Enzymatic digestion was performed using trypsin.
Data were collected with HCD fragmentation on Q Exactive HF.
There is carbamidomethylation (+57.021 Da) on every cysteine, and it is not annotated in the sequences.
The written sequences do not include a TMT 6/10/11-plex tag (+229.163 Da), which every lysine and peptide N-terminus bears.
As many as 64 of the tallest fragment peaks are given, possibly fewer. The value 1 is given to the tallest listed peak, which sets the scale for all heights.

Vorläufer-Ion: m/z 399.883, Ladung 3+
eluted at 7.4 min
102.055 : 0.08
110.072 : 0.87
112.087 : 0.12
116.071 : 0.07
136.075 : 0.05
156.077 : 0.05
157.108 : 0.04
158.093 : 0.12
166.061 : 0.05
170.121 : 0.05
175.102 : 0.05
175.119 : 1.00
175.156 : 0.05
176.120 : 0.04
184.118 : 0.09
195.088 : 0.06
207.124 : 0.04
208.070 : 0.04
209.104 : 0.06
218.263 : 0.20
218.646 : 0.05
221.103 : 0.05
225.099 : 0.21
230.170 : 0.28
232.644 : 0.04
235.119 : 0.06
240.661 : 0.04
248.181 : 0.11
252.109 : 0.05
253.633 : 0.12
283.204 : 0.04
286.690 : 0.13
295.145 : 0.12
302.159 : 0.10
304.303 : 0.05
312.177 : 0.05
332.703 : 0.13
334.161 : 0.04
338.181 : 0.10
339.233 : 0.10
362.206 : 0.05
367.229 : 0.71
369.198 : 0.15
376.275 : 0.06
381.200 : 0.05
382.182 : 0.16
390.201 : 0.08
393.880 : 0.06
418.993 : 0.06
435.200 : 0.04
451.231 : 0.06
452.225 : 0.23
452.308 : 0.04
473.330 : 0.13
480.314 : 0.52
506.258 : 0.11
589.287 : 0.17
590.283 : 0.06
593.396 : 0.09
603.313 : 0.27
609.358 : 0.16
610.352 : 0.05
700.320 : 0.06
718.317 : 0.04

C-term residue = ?
R = arginine.

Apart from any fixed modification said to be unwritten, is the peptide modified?
No.

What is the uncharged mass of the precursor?
1196.627 Da, calculated as (m/z − 1.00728) × 3.

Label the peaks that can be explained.
102.055 = immonium E; 110.072 = immonium H; 112.087 = immonium R-NH3; 136.075 = immonium Y; 157.108 = y1-H2O; 158.093 = y1-NH3; 175.119 = y1; 184.118 = b1(2+); 230.170 = whole tag; 240.661 = b2(2+); 252.109 = int(HN); 295.145 = y4(2+); 338.181 = y2; 339.233 = a1; 367.229 = b1; 393.880 = prec-H2O(3+); 435.200 = y3-NH3; 452.225 = y3; 480.314 = b2; 589.287 = y4; 609.358 = b3; 700.320 = y5-H2O; 718.317 = y5

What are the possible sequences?
- HLEHNYR (secure, 99%)